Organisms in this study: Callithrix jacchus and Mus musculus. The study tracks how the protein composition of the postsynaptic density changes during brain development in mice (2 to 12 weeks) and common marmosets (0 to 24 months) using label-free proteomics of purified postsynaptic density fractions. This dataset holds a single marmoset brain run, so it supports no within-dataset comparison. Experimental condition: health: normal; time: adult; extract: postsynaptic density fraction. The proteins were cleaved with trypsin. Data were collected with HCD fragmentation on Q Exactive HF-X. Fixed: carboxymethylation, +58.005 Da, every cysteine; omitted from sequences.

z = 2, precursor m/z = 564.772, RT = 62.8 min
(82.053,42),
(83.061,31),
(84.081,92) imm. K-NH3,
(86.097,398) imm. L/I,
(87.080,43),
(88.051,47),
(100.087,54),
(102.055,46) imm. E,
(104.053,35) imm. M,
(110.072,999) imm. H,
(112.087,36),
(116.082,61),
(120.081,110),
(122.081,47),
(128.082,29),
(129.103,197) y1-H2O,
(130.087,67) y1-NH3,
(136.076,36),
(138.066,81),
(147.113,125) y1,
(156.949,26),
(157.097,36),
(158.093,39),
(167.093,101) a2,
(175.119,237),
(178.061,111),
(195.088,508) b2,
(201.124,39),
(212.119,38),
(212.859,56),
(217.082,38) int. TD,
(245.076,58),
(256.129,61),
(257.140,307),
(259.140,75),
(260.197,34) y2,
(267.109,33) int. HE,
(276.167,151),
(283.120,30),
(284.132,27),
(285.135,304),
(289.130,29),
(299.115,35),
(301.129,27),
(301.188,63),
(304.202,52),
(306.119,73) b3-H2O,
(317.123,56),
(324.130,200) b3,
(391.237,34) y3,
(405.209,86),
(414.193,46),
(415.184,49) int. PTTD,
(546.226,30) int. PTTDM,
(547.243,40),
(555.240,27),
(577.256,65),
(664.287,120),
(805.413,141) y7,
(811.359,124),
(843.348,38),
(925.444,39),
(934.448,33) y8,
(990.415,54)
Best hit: GHEPTTDMLK
ID confidence: near certain
Mods: none; Molecular formula: C47H77N13O17S; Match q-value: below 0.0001; Protein match: Microtubule-associated protein (MAP2, A0A2R8P7U8); Position in protein: 648-657; Protein's organism: Callithrix jacchus; Precursor neutral mass: 1127.529 Da